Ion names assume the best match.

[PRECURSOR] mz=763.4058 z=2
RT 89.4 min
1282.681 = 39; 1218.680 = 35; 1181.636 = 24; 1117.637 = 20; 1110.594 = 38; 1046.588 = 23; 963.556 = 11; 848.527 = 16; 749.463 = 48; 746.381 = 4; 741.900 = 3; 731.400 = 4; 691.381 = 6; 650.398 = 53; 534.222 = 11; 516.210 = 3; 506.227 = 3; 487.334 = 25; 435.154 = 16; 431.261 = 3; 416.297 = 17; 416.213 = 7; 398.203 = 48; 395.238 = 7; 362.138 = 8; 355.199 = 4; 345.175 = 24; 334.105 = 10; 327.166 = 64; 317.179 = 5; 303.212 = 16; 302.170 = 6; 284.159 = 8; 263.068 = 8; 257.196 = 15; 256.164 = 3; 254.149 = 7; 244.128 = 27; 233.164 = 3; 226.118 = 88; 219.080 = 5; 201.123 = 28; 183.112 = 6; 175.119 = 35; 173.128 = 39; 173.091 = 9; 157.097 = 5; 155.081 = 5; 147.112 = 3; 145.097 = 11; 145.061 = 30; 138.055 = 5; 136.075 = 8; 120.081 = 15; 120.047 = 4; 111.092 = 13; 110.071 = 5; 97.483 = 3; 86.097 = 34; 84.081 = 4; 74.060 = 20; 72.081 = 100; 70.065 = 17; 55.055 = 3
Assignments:
m/z 175.119: y1
m/z 303.212: y2
m/z 416.297: y3
m/z 487.334: y4
m/z 650.398: y5
m/z 749.463: y6
m/z 848.527: y7
m/z 963.556: y8
m/z 1110.594: y9
m/z 1181.636: y10
m/z 1282.681: y11
m/z 691.381: y12++
m/z 145.061: b1
m/z 244.128: b2
m/z 345.175: b3
m/z 416.213: b4
m/z 1117.637: y10-CH4SO
m/z 1218.680: y11-CH4SO
m/z 226.118: b2-H2O
m/z 327.166: b3-H2O
m/z 398.203: b4-H2O
m/z 317.179: a3
m/z 731.400: prec-CH4SO++
m/z 145.097: internal-TA-CO
m/z 155.081: internal-TA-H2O
m/z 173.091: internal-TA
m/z 173.128: internal-VT-CO
m/z 183.112: internal-VT-H2O
m/z 201.123: internal-VT
m/z 219.080: internal-AM(+15.99)
m/z 263.068: internal-M(+15.99)D
m/z 334.105: internal-AM(+15.99)D
m/z 362.138: internal-M(+15.99)DV
m/z 435.154: internal-TAM(+15.99)D
m/z 72.081: imm. V
m/z 74.060: imm. T
m/z 84.081: imm. K-NH3
m/z 86.097: imm. L/I
m/z 136.075: imm. Y
Best hit: (+43.01)-TVTAM(+15.99)DVVYALKR
Confidence: probable, 90%
Mods: carbamylation on the N-terminus and oxidation on M5; Elemental formula: C66H112N18O21S; Theoretical neutral mass: 1524.7970 Da; Intensity explained: 85%; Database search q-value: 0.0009; Observed mass: 1524.797 Da; Residues the ladder does not order: none

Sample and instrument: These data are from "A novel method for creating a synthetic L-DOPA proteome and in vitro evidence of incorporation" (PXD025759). The sample analysed here came from Homo sapiens. Conditions of this sample: strain: SH-SY5Y; material: cell lysate tryptic digest (pooled, untreated cells); treatment: tyrosinase conversion; dose: tyrosinase:peptide 2:1. Protease: trypsin. Mass spectrometer used: Q Exactive.